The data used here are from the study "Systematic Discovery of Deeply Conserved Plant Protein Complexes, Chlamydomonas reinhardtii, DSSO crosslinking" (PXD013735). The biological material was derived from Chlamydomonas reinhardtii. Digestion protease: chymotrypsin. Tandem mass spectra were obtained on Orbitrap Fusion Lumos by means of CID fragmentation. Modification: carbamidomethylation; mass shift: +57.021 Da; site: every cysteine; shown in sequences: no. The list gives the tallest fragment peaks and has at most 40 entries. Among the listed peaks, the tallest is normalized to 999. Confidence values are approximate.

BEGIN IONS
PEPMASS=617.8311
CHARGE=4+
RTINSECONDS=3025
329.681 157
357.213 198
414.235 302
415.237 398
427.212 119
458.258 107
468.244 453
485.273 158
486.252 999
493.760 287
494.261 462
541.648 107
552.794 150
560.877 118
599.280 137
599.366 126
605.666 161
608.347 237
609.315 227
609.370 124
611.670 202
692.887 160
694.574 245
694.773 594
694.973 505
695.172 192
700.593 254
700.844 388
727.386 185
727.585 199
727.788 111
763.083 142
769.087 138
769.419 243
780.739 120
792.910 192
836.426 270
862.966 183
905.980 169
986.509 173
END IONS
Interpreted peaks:
329.681 y5++
780.739 y21+++
905.980 b17++
763.083 b21+++
Best match: KAQAVVNGEIKEISLDDYKGKY - 60%
Measured neutral mass: 2467.295 Da